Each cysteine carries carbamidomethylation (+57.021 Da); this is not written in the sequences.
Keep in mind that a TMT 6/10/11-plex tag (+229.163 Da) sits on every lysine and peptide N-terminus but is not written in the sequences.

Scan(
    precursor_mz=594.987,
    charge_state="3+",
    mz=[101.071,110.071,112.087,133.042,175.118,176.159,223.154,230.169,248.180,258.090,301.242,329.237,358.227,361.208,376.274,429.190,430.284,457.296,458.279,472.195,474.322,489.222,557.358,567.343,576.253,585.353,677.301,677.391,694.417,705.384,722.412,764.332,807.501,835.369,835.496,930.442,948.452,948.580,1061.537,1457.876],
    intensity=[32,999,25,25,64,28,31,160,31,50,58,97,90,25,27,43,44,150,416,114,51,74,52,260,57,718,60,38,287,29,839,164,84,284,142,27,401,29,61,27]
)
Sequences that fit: {"QVQHILASTSPCGR": 0.99}
Mods: only the fixed ones
Explained intensity: 85%
Bond coverage: 11 of 13
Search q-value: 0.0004
From protein: Protein transport protein Sec31A (NEMVEDRAFT_v1g100359, A7S107)
Position in protein: 180-193
Organism: Nematostella vectensis
Residues the ladder does not order: P11-G13
Assignments:
101.071  immonium Q
110.071  immonium H
112.087  immonium R-NH3
133.042  immonium C(cam)
175.118  y1
230.169  whole tag
258.090  int PC
358.227  b1
457.296  b2
472.195  y4-NH3
489.222  y4
557.358  a3
567.343  b3-H2O
576.253  y5
585.353  b3
677.301  y6
694.417  a4
705.384  b4-NH3
722.412  b4
764.332  y7
807.501  a5
835.369  y8
835.496  b5
930.442  y9-H2O
948.452  y9
948.580  b6
1061.537  y10

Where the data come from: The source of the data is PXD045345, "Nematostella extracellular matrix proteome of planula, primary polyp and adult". Sample: Nematostella vectensis. Sample conditions: material: decellularized mesoglea (extracellular matrix). The protease used was trypsin. Run on Q Exactive.